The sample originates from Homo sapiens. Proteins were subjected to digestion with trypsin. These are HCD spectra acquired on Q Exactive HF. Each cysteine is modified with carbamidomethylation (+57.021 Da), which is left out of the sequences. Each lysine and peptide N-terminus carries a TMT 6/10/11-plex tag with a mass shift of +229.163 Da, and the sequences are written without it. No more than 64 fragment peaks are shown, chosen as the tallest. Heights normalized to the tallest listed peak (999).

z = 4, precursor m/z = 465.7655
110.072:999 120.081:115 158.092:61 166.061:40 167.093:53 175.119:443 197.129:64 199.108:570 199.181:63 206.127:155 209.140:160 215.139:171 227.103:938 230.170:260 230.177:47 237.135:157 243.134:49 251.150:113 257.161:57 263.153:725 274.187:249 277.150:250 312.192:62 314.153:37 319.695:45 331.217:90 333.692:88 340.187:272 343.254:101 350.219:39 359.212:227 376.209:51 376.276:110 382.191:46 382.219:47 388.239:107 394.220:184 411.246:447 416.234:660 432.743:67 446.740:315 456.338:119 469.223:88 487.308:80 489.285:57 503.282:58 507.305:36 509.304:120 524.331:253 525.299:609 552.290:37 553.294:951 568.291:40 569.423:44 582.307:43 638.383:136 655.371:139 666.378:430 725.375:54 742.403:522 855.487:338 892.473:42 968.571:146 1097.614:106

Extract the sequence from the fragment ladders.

The precursor m/z of 465.7655 at charge 4+ translates to a neutral mass of 1859.033 Da.

y series (read from the C-terminus; start 19.018, water plus a proton):
y1 175.119: +156.101 = R
y2 274.187: +99.068 = V
y3 411.246: +137.059 = H
y4 524.331: +113.085 = L/I
y5 655.371: +131.040 = M
y6 742.403: +87.032 = S
y7 855.487: +113.084 = L/I
y8 968.571: +113.084 = L/I
y9 1097.614: +129.043 = E
Remaining mass between the last y ion and MH+: 762.43 = a stretch that the mass alone does not identify

Beginning at a proton (1.007), read the b ions from the N-terminus:
b1 359.212: +358.205 = E with the terminal +229.16
b2 416.234: +57.022 = G
b3 553.294: +137.060 = H
b4 666.378: +113.084 = L/I
b6 892.473: +226.095 = perhaps E + P (order unknown)

From b 666.378, y 1097.614 and the neutral mass: 97.06 = P

Peptide matched to the spectrum: EGHLPEILSMIHVR, computed mass 1859.029 Da. The steps do not tell L from I, so the letters chosen there are not shown by the ladders.

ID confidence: high, 99%
Explained peaks: 110.072 immonium H, 158.092 y1-NH3, 175.119 y1, 199.108 internal PE-CO, 206.127 y3++, 209.140 internal HV-CO, 215.139 internal EI-CO, 227.103 internal PE, 230.170 intact tag, 237.135 internal HV, 243.134 internal EI, 251.150 internal HL, 257.161 y2-NH3, 274.187 y2, 277.150 b3++, 331.217 a1, 333.692 b4++, 340.187 internal LPE, 350.219 internal IHV, 359.212 b1, 382.191 internal MIH, 382.219 b5++, 388.239 a2, 394.220 y3-NH3, 411.246 y3, 416.234 b2, 446.740 b6++, 469.223 internal SMIH, 503.282 b7++, 507.305 y4-NH3, 524.331 y4, 525.299 a3, 553.294 b3, 638.383 a4, 655.371 y5, 666.378 b4, 725.375 y6-NH3, 742.403 y6, 855.487 y7, 892.473 b6, 968.571 y8, 1097.614 y9